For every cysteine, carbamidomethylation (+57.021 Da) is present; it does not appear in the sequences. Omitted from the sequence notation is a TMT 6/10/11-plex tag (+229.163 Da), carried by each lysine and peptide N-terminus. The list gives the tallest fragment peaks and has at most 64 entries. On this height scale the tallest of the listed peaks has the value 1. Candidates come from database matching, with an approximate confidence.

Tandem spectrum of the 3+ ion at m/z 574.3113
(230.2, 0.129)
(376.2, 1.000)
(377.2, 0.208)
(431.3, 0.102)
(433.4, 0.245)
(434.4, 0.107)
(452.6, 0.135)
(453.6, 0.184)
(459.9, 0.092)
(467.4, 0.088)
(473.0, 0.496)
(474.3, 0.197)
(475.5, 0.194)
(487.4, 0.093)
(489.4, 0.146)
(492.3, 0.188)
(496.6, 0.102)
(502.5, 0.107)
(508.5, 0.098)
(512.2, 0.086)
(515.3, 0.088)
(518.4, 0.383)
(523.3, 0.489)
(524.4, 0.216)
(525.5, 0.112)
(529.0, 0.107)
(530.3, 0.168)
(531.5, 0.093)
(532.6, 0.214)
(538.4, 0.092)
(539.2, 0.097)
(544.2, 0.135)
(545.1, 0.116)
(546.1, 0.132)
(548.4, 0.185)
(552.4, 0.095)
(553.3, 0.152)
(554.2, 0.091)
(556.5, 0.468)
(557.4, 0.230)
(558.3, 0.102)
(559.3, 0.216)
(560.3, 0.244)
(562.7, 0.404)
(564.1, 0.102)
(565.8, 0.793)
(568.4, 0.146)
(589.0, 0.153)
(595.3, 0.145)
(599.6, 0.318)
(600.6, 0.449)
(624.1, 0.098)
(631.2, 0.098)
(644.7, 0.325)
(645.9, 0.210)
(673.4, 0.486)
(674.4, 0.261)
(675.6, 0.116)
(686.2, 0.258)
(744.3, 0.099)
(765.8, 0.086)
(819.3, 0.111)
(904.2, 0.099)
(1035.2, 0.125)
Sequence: SVVGTACMYFK
Reliability: 98%
Mods: only the fixed ones | Calculated mass: 1719.9094 Da | Error: +1.6 ppm | Matched intensity: 31% | Cleavages seen: 6 of 10 | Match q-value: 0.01 | Protein match: Cyclin-H (CCNH, P51946) | Position in protein: 78-88
Annotated peaks: 376.2 y1, 377.2 y1 M+1, 452.6 b7^2+, 487.4 a3, 489.4 y5^2+, 515.3 b3, 518.4 b8^2+, 523.3 y2, 524.4 y2 M+1, 568.4 prec-H2O^3+, 599.6 b9^2+, 673.4 b5 or b10^2+, 686.2 y3, 744.3 b6

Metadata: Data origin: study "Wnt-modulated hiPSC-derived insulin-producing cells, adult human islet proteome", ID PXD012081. Source species: Homo sapiens. Conditions of this sample: run type: fraction series; material: hiPSC-derived pancreatic endocrine cells and adult pancreatic islets (mixed in TMT pool); extract: basic pH reversed-phase peptide fraction. Digestion of the proteins employed trypsin. Instrument: Orbitrap Fusion; fragmentation: CID. Expect fragment mass errors of up to 0.5 m/z.